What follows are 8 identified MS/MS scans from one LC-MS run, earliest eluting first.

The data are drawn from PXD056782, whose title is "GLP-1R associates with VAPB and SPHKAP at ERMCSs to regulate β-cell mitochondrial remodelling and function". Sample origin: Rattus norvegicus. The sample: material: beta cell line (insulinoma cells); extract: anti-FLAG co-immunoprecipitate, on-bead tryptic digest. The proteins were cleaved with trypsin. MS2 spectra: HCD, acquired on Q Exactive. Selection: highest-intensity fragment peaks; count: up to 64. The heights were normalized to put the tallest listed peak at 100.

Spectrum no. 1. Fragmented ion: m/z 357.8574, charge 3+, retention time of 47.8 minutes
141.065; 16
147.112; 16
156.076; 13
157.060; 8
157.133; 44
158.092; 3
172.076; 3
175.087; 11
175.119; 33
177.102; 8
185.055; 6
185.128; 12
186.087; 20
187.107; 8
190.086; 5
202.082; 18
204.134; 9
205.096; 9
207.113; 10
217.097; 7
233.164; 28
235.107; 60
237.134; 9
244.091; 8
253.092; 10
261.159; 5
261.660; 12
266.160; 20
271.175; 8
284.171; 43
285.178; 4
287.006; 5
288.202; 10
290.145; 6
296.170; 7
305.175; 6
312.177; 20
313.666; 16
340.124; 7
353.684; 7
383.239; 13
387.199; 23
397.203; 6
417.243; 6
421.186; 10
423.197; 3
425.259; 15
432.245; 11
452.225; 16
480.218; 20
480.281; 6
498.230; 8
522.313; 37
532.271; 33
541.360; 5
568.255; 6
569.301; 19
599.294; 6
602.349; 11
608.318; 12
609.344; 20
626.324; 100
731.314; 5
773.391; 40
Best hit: GGALFGGEVHK (secure, 99%)
Modified residues: none
Source protein: Solute carrier family 25 member 3 (Tmpo, A0A8I6AFR4)
Species: Rattus norvegicus
Stretches of unproven order: G1-A3, G7-E8
Peak identities:
141.065; 16 ?
147.112; 16 y1
156.076; 13 ?
157.060; 8 ?
157.133; 44 ?
158.092; 3 a3
172.076; 3 ?
175.087; 11 ?
175.119; 33 ?
177.102; 8 ?
185.055; 6 ?
185.128; 12 ?
186.087; 20 b3
187.107; 8 ?
190.086; 5 ?
202.082; 18 ?
204.134; 9 ?
205.096; 9 ?
207.113; 10 ?
217.097; 7 ?
233.164; 28 ?
235.107; 60 ?
237.134; 9 ?
244.091; 8 internal GGE
253.092; 10 ?
261.159; 5 ?
261.660; 12 ?
266.160; 20 y2-H2O
271.175; 8 ?
284.171; 43 y2
285.178; 4 ?
287.006; 5 ?
288.202; 10 ?
290.145; 6 ?
296.170; 7 ?
305.175; 6 ?
312.177; 20 ?
313.666; 16 y6²⁺
340.124; 7 ?
353.684; 7 ?
383.239; 13 y3
387.199; 23 y7²⁺
397.203; 6 ?
417.243; 6 ?
421.186; 10 ?
423.197; 3 internal GEVH
425.259; 15 ?
432.245; 11 ?
452.225; 16 ?
480.218; 20 ?
480.281; 6 ?
498.230; 8 ?
522.313; 37 ?
532.271; 33 ?
541.360; 5 ?
568.255; 6 ?
569.301; 19 y5
599.294; 6 ?
602.349; 11 ?
608.318; 12 y6-H2O
609.344; 20 ?
626.324; 100 y6
731.314; 5 ?
773.391; 40 y7

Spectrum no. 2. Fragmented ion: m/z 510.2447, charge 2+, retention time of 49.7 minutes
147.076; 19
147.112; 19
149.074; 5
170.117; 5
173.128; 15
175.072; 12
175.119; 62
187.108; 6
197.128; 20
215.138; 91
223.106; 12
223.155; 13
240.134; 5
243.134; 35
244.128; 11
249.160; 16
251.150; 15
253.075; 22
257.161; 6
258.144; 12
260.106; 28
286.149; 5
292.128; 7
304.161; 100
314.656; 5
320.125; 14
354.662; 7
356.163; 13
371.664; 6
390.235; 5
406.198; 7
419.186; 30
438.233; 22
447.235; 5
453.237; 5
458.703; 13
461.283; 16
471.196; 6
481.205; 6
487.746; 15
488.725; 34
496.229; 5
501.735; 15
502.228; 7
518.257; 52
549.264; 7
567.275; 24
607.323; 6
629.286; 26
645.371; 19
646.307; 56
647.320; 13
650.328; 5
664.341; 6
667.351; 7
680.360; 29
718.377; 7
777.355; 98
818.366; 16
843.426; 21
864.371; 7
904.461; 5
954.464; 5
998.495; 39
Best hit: EIMQVDER (secure, 99%)
Modified residues: none
Source protein: Pre-mRNA-splicing factor SLU7 (Slu7, Q80ZG5)
Species: Rattus norvegicus
Stretches of unproven order: E1-I2
Peak identities:
147.076; 19 ?
147.112; 19 ?
149.074; 5 ?
170.117; 5 ?
173.128; 15 ?
175.072; 12 ?
175.119; 62 y1
187.108; 6 ?
197.128; 20 ?
215.138; 91 a2
223.106; 12 ?
223.155; 13 ?
240.134; 5 ?
243.134; 35 b2
244.128; 11 ?
249.160; 16 ?
251.150; 15 ?
253.075; 22 ?
257.161; 6 ?
258.144; 12 ?
260.106; 28 internal MQ
286.149; 5 y2-H2O
292.128; 7 ?
304.161; 100 y2
314.656; 5 y5-H2O²⁺
320.125; 14 ?
354.662; 7 ?
356.163; 13 b3-H2O
371.664; 6 ?
390.235; 5 ?
406.198; 7 ?
419.186; 30 y3
438.233; 22 ?
447.235; 5 ?
453.237; 5 ?
458.703; 13 ?
461.283; 16 ?
471.196; 6 ?
481.205; 6 ?
487.746; 15 ?
488.725; 34 ?
496.229; 5 ?
501.735; 15 prec-NH3²⁺
502.228; 7 b4
518.257; 52 y4
549.264; 7 ?
567.275; 24 ?
607.323; 6 ?
629.286; 26 y5-NH3
645.371; 19 ?
646.307; 56 y5
647.320; 13 ?
650.328; 5 ?
664.341; 6 ?
667.351; 7 ?
680.360; 29 ?
718.377; 7 ?
777.355; 98 y6
818.366; 16 ?
843.426; 21 ?
864.371; 7 ?
904.461; 5 ?
954.464; 5 ?
998.495; 39 ?

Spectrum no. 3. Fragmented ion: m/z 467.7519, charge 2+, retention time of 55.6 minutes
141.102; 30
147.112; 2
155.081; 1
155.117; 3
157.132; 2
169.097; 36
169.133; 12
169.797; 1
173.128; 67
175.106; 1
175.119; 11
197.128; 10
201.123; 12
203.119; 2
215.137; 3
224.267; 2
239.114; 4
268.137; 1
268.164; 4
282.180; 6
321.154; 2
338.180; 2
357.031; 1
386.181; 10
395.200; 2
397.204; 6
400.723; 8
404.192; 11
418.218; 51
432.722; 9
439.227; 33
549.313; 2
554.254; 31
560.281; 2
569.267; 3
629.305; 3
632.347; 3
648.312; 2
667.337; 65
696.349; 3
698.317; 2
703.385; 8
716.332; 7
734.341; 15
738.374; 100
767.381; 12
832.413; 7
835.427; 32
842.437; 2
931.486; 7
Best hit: VPALDTYR (secure, 99%)
Modified residues: none
Source protein: Receptor-type tyrosine-protein phosphatase N2 (Ptprn2, Q63475)
Species: Rattus norvegicus
Stretches of unproven order: none
Peak identities:
141.102; 30 internal PA-CO
147.112; 2 ?
155.081; 1 ?
155.117; 3 ?
157.132; 2 ?
169.097; 36 internal PA
169.133; 12 a2
169.797; 1 ?
173.128; 67 ?
175.106; 1 ?
175.119; 11 y1
197.128; 10 b2
201.123; 12 ?
203.119; 2 ?
215.137; 3 ?
224.267; 2 ?
239.114; 4 ?
268.137; 1 ?
268.164; 4 b3
282.180; 6 internal PAL
321.154; 2 y2-NH3
338.180; 2 y2
357.031; 1 ?
386.181; 10 ?
395.200; 2 ?
397.204; 6 internal PALD
400.723; 8 ?
404.192; 11 ?
418.218; 51 y7²⁺
432.722; 9 ?
439.227; 33 y3
549.313; 2 ?
554.254; 31 y4
560.281; 2 ?
569.267; 3 ?
629.305; 3 ?
632.347; 3 ?
648.312; 2 ?
667.337; 65 y5
696.349; 3 ?
698.317; 2 ?
703.385; 8 ?
716.332; 7 ?
734.341; 15 ?
738.374; 100 y6
767.381; 12 ?
832.413; 7 ?
835.427; 32 y7
842.437; 2 ?
931.486; 7 ?

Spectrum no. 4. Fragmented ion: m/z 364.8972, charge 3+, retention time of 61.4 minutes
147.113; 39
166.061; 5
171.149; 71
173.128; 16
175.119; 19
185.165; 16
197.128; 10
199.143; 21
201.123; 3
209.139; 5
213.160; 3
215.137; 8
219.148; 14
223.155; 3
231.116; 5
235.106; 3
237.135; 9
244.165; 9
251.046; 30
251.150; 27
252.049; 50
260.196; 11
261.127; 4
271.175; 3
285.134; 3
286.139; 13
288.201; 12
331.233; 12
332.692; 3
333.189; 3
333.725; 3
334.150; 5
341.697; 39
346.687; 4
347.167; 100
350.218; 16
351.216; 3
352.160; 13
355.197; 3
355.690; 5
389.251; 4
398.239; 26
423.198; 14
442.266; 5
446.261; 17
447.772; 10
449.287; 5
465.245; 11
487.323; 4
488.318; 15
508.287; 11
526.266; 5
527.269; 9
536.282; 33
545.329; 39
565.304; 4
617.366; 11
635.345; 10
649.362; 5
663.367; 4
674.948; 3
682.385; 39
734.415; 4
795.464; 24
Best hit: VVVLHVDALK (secure, 99%)
Modified residues: none
Stretches of unproven order: none
Peak identities:
147.113; 39 y1
166.061; 5 ?
171.149; 71 a2
173.128; 16 ?
175.119; 19 ?
185.165; 16 ?
197.128; 10 ?
199.143; 21 b2
201.123; 3 ?
209.139; 5 ?
213.160; 3 ?
215.137; 8 ?
219.148; 14 ?
223.155; 3 ?
231.116; 5 ?
235.106; 3 ?
237.135; 9 ?
244.165; 9 ?
251.046; 30 ?
251.150; 27 ?
252.049; 50 ?
260.196; 11 y2
261.127; 4 ?
271.175; 3 ?
285.134; 3 ?
286.139; 13 internal VDA
288.201; 12 ?
331.233; 12 y3
332.692; 3 y6-H2O²⁺
333.189; 3 ?
333.725; 3 ?
334.150; 5 ?
341.697; 39 y6²⁺
346.687; 4 ?
347.167; 100 ?
350.218; 16 internal VLH
351.216; 3 ?
352.160; 13 internal HVD
355.197; 3 ?
355.690; 5 ?
389.251; 4 ?
398.239; 26 y7²⁺
423.198; 14 internal HVDA
442.266; 5 ?
446.261; 17 y4
447.772; 10 y8²⁺
449.287; 5 internal VVLH
465.245; 11 internal LHVD
487.323; 4 ?
488.318; 15 ?
508.287; 11 ?
526.266; 5 ?
527.269; 9 ?
536.282; 33 ?
545.329; 39 y5
565.304; 4 ?
617.366; 11 ?
635.345; 10 ?
649.362; 5 ?
663.367; 4 ?
674.948; 3 ?
682.385; 39 y6
734.415; 4 ?
795.464; 24 y7

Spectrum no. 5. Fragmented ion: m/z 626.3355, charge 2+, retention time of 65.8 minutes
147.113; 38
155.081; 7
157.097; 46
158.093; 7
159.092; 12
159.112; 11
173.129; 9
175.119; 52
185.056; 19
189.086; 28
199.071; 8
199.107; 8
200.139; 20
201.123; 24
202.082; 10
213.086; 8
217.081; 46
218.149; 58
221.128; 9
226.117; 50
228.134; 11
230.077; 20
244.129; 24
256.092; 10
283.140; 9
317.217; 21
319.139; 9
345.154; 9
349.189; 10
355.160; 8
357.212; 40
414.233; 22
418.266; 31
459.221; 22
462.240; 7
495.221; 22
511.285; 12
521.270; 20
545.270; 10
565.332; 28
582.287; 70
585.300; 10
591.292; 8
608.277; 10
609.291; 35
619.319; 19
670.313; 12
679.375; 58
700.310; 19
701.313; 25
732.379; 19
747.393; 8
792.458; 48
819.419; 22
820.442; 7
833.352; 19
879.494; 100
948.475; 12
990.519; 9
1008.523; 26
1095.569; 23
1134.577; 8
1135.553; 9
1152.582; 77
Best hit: VGSESLNFTVAK (secure, 99%)
Modified residues: none
Source protein: RNA polymerase I subunit E (Polr1e, F7ESP7)
Species: Rattus norvegicus
Stretches of unproven order: none
Peak identities:
147.113; 38 y1
155.081; 7 ?
157.097; 46 b2
158.093; 7 ?
159.092; 12 ?
159.112; 11 ?
173.129; 9 ?
175.119; 52 ?
185.056; 19 ?
189.086; 28 internal SE-CO
199.071; 8 internal SE-H2O
199.107; 8 ?
200.139; 20 y2-H2O
201.123; 24 y2-NH3
202.082; 10 ?
213.086; 8 ?
217.081; 46 internal SE
218.149; 58 y2
221.128; 9 ?
226.117; 50 b3-H2O
228.134; 11 internal LN
230.077; 20 ?
244.129; 24 b3
256.092; 10 ?
283.140; 9 ?
317.217; 21 y3
319.139; 9 ?
345.154; 9 ?
349.189; 10 ?
355.160; 8 b4-H2O
357.212; 40 ?
414.233; 22 ?
418.266; 31 y4
459.221; 22 ?
462.240; 7 ?
495.221; 22 ?
511.285; 12 ?
521.270; 20 ?
545.270; 10 ?
565.332; 28 y5
582.287; 70 ?
585.300; 10 ?
591.292; 8 ?
608.277; 10 ?
609.291; 35 ?
619.319; 19 ?
670.313; 12 ?
679.375; 58 y6
700.310; 19 ?
701.313; 25 ?
732.379; 19 ?
747.393; 8 ?
792.458; 48 y7
819.419; 22 ?
820.442; 7 ?
833.352; 19 ?
879.494; 100 y8
948.475; 12 ?
990.519; 9 y9-H2O
1008.523; 26 y9
1095.569; 23 y10
1134.577; 8 y11-H2O
1135.553; 9 y11-NH3
1152.582; 77 y11

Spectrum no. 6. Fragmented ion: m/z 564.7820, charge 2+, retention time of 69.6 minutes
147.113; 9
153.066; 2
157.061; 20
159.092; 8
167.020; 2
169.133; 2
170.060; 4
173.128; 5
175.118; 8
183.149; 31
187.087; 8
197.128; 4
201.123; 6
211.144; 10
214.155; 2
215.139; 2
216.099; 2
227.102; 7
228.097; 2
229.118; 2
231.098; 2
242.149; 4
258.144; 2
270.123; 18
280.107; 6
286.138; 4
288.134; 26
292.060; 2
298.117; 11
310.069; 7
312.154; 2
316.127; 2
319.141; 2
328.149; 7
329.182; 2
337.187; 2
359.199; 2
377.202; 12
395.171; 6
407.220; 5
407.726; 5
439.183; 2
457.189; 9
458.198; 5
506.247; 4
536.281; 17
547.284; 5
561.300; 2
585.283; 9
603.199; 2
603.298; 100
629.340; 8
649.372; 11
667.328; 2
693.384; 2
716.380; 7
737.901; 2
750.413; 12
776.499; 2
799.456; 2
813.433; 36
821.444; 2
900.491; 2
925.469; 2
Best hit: EWPIPETEK (secure, 99%)
Modified residues: none
Source protein: PNMA family member 2 (Pnma2, D4A068)
Species: Rattus norvegicus
Stretches of unproven order: E1-W2, T7-E8
Peak identities:
147.113; 9 y1
153.066; 2 ?
157.061; 20 ?
159.092; 8 immonium W
167.020; 2 ?
169.133; 2 ?
170.060; 4 ?
173.128; 5 ?
175.118; 8 ?
183.149; 31 internal PI-CO
187.087; 8 ?
197.128; 4 ?
201.123; 6 ?
211.144; 10 internal PI
214.155; 2 ?
215.139; 2 ?
216.099; 2 ?
227.102; 7 internal PE
228.097; 2 ?
229.118; 2 ?
231.098; 2 internal ET
242.149; 4 ?
258.144; 2 y2-H2O
270.123; 18 ?
280.107; 6 ?
286.138; 4 ?
288.134; 26 a2
292.060; 2 ?
298.117; 11 b2-H2O
310.069; 7 ?
312.154; 2 ?
316.127; 2 b2
319.141; 2 ?
328.149; 7 internal PET
329.182; 2 ?
337.187; 2 ?
359.199; 2 ?
377.202; 12 y3
395.171; 6 b3-H2O
407.220; 5 y7²⁺
407.726; 5 y7²⁺ isotope
439.183; 2 ?
457.189; 9 internal PETE
458.198; 5 ?
506.247; 4 y4
536.281; 17 ?
547.284; 5 ?
561.300; 2 ?
585.283; 9 y5-H2O
603.199; 2 ?
603.298; 100 y5
629.340; 8 ?
649.372; 11 ?
667.328; 2 internal PIPETE
693.384; 2 ?
716.380; 7 y6
737.901; 2 ?
750.413; 12 ?
776.499; 2 ?
799.456; 2 ?
813.433; 36 y7
821.444; 2 ?
900.491; 2 ?
925.469; 2 ?

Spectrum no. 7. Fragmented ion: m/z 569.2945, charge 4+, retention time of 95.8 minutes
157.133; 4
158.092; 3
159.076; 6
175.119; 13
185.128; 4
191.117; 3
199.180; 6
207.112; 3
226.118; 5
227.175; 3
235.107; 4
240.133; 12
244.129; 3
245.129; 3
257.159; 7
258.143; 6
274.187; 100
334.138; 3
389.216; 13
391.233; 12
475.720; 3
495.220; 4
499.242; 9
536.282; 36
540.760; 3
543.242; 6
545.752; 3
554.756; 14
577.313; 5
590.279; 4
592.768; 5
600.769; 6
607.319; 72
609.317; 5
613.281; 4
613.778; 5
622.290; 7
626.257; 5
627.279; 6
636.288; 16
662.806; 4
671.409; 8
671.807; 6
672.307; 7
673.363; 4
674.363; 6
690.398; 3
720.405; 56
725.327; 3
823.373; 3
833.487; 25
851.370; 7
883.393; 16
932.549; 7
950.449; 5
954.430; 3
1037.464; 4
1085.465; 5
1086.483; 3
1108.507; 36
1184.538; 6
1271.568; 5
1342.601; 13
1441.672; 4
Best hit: ASVMLEHDPQYAVILAFDVR (secure, 99%)
Modified residues: none
Stretches of unproven order: A1-S2, M4-D8, P9-Q10
Peak identities:
157.133; 4 internal LA-CO
158.092; 3 y1-NH3
159.076; 6 b2
175.119; 13 y1
185.128; 4 internal LA
191.117; 3 ?
199.180; 6 internal IL-CO
207.112; 3 internal YA-CO
226.118; 5 internal PQ
227.175; 3 internal IL
235.107; 4 internal YA
240.133; 12 b3-H2O
244.129; 3 ?
245.129; 3 internal ML
257.159; 7 y2-NH3
258.143; 6 b3
274.187; 100 y2
334.138; 3 internal AFD
389.216; 13 y3
391.233; 12 ?
475.720; 3 ?
495.220; 4 internal LEHD
499.242; 9 ?
536.282; 36 y4
540.760; 3 ?
543.242; 6 ?
545.752; 3 b10-H2O²⁺
554.756; 14 b10²⁺
577.313; 5 ?
590.279; 4 ?
592.768; 5 ?
600.769; 6 ?
607.319; 72 y5
609.317; 5 ?
613.281; 4 ?
613.778; 5 ?
622.290; 7 ?
626.257; 5 ?
627.279; 6 b11-H2O²⁺
636.288; 16 b11²⁺
662.806; 4 b12-H2O²⁺
671.409; 8 ?
671.807; 6 b12²⁺
672.307; 7 b12²⁺ isotope
673.363; 4 ?
674.363; 6 ?
690.398; 3 ?
720.405; 56 y6
725.327; 3 ?
823.373; 3 ?
833.487; 25 y7
851.370; 7 ?
883.393; 16 b8
932.549; 7 y8
950.449; 5 ?
954.430; 3 ?
1037.464; 4 ?
1085.465; 5 ?
1086.483; 3 ?
1108.507; 36 b10
1184.538; 6 ?
1271.568; 5 b11
1342.601; 13 b12
1441.672; 4 b13

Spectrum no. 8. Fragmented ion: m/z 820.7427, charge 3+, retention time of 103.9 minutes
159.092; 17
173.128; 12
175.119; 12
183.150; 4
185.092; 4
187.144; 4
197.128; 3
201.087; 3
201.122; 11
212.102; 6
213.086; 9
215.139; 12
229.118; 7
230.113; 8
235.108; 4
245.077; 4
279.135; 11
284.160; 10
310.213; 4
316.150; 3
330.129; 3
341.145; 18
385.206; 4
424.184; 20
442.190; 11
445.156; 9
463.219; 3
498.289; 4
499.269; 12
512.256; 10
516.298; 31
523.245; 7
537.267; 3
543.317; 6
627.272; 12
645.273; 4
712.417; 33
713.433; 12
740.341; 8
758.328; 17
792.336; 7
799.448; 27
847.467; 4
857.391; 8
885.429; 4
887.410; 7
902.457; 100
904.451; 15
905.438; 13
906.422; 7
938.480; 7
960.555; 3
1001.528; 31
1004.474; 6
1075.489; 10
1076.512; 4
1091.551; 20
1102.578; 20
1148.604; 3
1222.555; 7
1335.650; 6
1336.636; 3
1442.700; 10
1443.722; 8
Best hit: FSLDEEAILPDQTVCSPVPMLR (secure, 99%)
Modified residues: none
Stretches of unproven order: F1-S2, L3-D4, E5-A7, P10-Q12, P17-V18, P19-L21
Peak identities:
159.092; 17 ?
173.128; 12 internal SL-CO
175.119; 12 y1
183.150; 4 ?
185.092; 4 internal SP
187.144; 4 ?
197.128; 3 internal PV
201.087; 3 internal EA
201.122; 11 internal SL
212.102; 6 internal QT-H2O
213.086; 9 internal PD
215.139; 12 ?
229.118; 7 internal LD
230.113; 8 internal QT
235.108; 4 b2
245.077; 4 internal DE
279.135; 11 ?
284.160; 10 internal SPV
310.213; 4 ?
316.150; 3 internal SLD
330.129; 3 internal EEA
341.145; 18 internal PDQ
385.206; 4 ?
424.184; 20 ?
442.190; 11 internal PDQT
445.156; 9 internal DEEA
463.219; 3 b4
498.289; 4 y4-H2O
499.269; 12 y4-NH3
512.256; 10 ?
516.298; 31 y4
523.245; 7 ?
537.267; 3 ?
543.317; 6 ?
627.272; 12 ?
645.273; 4 ?
712.417; 33 y6
713.433; 12 ?
740.341; 8 ?
758.328; 17 ?
792.336; 7 b7
799.448; 27 y7
847.467; 4 ?
857.391; 8 ?
885.429; 4 y8-NH3
887.410; 7 b8-H2O
902.457; 100 y8
904.451; 15 ?
905.438; 13 ?
906.422; 7 ?
938.480; 7 ?
960.555; 3 ?
1001.528; 31 y9
1004.474; 6 ?
1075.489; 10 ?
1076.512; 4 ?
1091.551; 20 ?
1102.578; 20 y10
1148.604; 3 ?
1222.555; 7 ?
1335.650; 6 ?
1336.636; 3 ?
1442.700; 10 y13
1443.722; 8 ?